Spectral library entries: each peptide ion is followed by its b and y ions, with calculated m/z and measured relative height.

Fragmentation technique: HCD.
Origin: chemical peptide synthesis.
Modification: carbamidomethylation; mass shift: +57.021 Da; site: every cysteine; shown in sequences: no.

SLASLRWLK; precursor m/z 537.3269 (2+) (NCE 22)
    147.113 = 4656 "y1"
    201.123 = 5088 "b2"
    260.197 = 555 "y2"
    272.160 = 1862 "b3"
    401.750 = 1181 "y6²⁺"
    437.269 = 8481 "y7²⁺"
    446.276 = 514 "y3"
    464.274 = 496 "b8²⁺"
    493.811 = 1456 "y8²⁺"
    602.377 = 559 "y4"
    628.378 = 1307 "b6"
    715.461 = 1469 "y5"
    802.493 = 4214 "y6"
    814.457 = 1744 "b7"
    873.531 = 10000 "y7"
    927.541 = 7598 "b8"

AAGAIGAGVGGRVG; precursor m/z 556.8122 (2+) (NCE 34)
    143.081 = 771 "b2"
    175.108 = 50 "y2"
    200.103 = 3596 "b3"
    271.140 = 4526 "b4"
    331.209 = 66 "y3"
    336.693 = 30 "y8²⁺"
    384.224 = 430 "b5"
    388.230 = 317 "y4"
    421.746 = 108 "y10²⁺"
    441.246 = 251 "b6"
    445.252 = 1984 "y5"
    512.283 = 125 "b7"
    544.320 = 670 "y6"
    569.304 = 68 "b8"
    601.342 = 3271 "y7"
    668.373 = 91 "b9"
    672.379 = 1829 "y8"
    729.400 = 10000 "y9"
    842.484 = 2805 "y10"
    913.521 = 238 "y11"
    970.543 = 695 "y12"
    1041.580 = 46 "y13"

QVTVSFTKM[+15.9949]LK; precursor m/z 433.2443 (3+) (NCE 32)
    147.113 = 4473 "y1"
    228.134 = 601 "b2"
    260.197 = 1080 "y2"
    268.167 = 220 "y4²⁺"
    318.691 = 1311 "y5²⁺"
    329.182 = 155 "b3"
    392.225 = 3315 "y6²⁺"
    407.232 = 3301 "y3"
    428.250 = 1056 "b4"
    435.741 = 10000 "y7²⁺"
    485.276 = 2993 "y8²⁺"
    535.327 = 2881 "y4"
    535.799 = 3035 "y9²⁺"
    576.310 = 432 "b10²⁺"
    585.334 = 371 "y10²⁺"
    636.375 = 5239 "y5"
    783.443 = 1854 "y6"
    870.475 = 5620 "y7"
    969.544 = 317 "y8"

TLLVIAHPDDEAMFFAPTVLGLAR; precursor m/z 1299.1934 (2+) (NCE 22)
    175.119 = 1047 "y1"
    328.223 = 865 "b3"
    416.262 = 632 "y4"
    427.292 = 1124 "b4"
    540.376 = 1149 "b5"
    611.413 = 1875 "b6"
    748.472 = 10000 "b7"
    826.515 = 2539 "y8"
    897.552 = 1384 "y9"
    960.551 = 1069 "b9"
    993.991 = 2849 "y18²⁺"
    1029.509 = 1615 "y19²⁺"
    1044.620 = 739 "y10"
    1075.578 = 1814 "b10"
    1086.051 = 1406 "y20²⁺"
    1135.586 = 836 "y21²⁺"
    1191.688 = 721 "y11"
    1204.621 = 544 "b11"
    1275.658 = 565 "b12"
    1406.698 = 544 "b13"
    1522.809 = 749 "y14"
    1637.836 = 724 "y15"
    1700.835 = 505 "b15"
    1849.915 = 4490 "y17"

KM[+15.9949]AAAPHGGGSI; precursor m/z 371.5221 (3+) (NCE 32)
    110.071 = 9481 "imm H"
    132.102 = 8931 "y1"
    219.134 = 1013 "y2"
    276.138 = 1560 "b2"
    293.655 = 545 "b6²⁺"
    347.175 = 1020 "b3"
    362.184 = 5328 "b7²⁺"
    390.695 = 4862 "b8²⁺"
    418.212 = 1673 "b4"
    419.205 = 6631 "b9²⁺"
    447.716 = 7556 "b10²⁺"
    489.249 = 10000 "b5"
    491.232 = 2522 "b11²⁺"
    586.302 = 5347 "b6"
    695.347 = 362 "y8"
    723.361 = 932 "b7"

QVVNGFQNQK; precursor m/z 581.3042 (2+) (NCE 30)
    147.113 = 6050 "y1"
    228.134 = 5205 "b2"
    275.171 = 743 "y2"
    327.203 = 804 "b3"
    389.214 = 3298 "y3"
    517.273 = 1548 "y4"
    517.275 = 1548 "y9²⁺"
    664.341 = 1145 "y5"
    721.363 = 6294 "y6"
    835.406 = 8613 "y7"
    934.474 = 10000 "y8"

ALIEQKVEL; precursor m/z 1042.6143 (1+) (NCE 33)
    185.128 = 2957 "b2"
    261.145 = 180 "y2"
    298.213 = 4299 "b3"
    360.213 = 136 "y3"
    427.255 = 4329 "b4"
    488.308 = 4004 "y4"
    555.314 = 3362 "b5"
    616.366 = 1245 "y5"
    683.409 = 2178 "b6"
    745.409 = 889 "y6"
    782.477 = 10000 "b7"
    858.493 = 337 "y7"
    911.520 = 4004 "b8"

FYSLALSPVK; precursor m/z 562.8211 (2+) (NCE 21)
    147.113 = 369 "y1"
    246.181 = 37 "y2"
    311.139 = 3926 "b2"
    343.234 = 642 "y3"
    398.171 = 1180 "b3"
    407.755 = 154 "y8²⁺"
    430.266 = 1803 "y4"
    489.287 = 163 "y9²⁺"
    511.255 = 232 "b4"
    543.350 = 1571 "y5"
    582.292 = 538 "b5"
    614.387 = 3074 "y6"
    695.376 = 563 "b6"
    727.471 = 1489 "y7"
    782.408 = 253 "b7"
    814.503 = 10000 "y8"
    977.567 = 764 "y9"

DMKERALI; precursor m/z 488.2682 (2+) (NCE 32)
    132.102 = 3977 "y1"
    245.186 = 914 "y2"
    247.075 = 842 "b2"
    330.660 = 531 "b5²⁺"
    365.235 = 6021 "y6²⁺"
    366.179 = 1265 "b6²⁺"
    422.721 = 2236 "b7²⁺"
    430.755 = 7441 "y7²⁺"
    472.324 = 1737 "y4"
    601.367 = 8667 "y5"
    660.313 = 461 "b5"
    729.462 = 10000 "y6"
    731.350 = 822 "b6"
    844.435 = 1333 "b7"

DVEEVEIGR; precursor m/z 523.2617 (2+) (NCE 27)
    175.119 = 285 "y1"
    215.103 = 6372 "b2"
    232.140 = 3325 "y2"
    237.637 = 43 "y4²⁺"
    287.171 = 623 "y5²⁺"
    344.145 = 2416 "b3"
    345.224 = 2700 "y3"
    351.693 = 37 "y6²⁺"
    416.214 = 807 "y7²⁺"
    465.748 = 142 "y8²⁺"
    473.188 = 2242 "b4"
    474.267 = 6147 "y4"
    572.256 = 508 "b5"
    573.336 = 5430 "y5"
    701.299 = 283 "b6"
    702.378 = 5513 "y6"
    831.421 = 10000 "y7"

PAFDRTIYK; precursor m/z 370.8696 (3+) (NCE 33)
    147.113 = 9746 "y1"
    169.097 = 3813 "b2"
    294.150 = 984 "b5²⁺"
    310.176 = 5820 "y2"
    316.166 = 334 "b3"
    340.708 = 1205 "y5²⁺"
    344.674 = 3291 "b6²⁺"
    398.222 = 577 "y6²⁺"
    401.216 = 1071 "b7²⁺"
    423.260 = 284 "y3"
    471.756 = 5435 "y7²⁺"
    507.274 = 10000 "y8²⁺"
    524.308 = 355 "y4"
    587.294 = 305 "b5"
    680.409 = 611 "y5"
    688.341 = 1921 "b6"
    795.436 = 2178 "y6"
    801.425 = 1217 "b7"
    942.504 = 568 "y7"

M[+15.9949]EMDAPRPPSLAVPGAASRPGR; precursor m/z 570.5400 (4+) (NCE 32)
    165.100 = 126 "y3²⁺"
    175.119 = 329 "y1"
    277.085 = 2362 "b2"
    290.163 = 615 "y9³⁺"
    329.193 = 450 "y3"
    386.215 = 143 "y8²⁺"
    408.126 = 1122 "b3"
    434.741 = 5835 "y9²⁺"
    472.702 = 162 "b8²⁺"
    478.272 = 689 "y15³⁺"
    484.275 = 548 "y10²⁺"
    519.794 = 646 "y11²⁺"
    521.228 = 273 "b9²⁺"
    523.153 = 461 "b4"
    530.306 = 402 "y16³⁺"
    562.657 = 7080 "y17³⁺"
    572.326 = 168 "y5"
    576.336 = 218 "y12²⁺"
    586.336 = 7241 "y18³⁺"
    594.190 = 294 "b5"
    619.852 = 181 "y13²⁺"
    624.678 = 10000 "y19³⁺"
    656.805 = 157 "b12²⁺"
    668.358 = 9717 "y20³⁺"
    711.372 = 2605 "y21³⁺"
    716.905 = 1573 "y15²⁺"
    868.475 = 1255 "y9"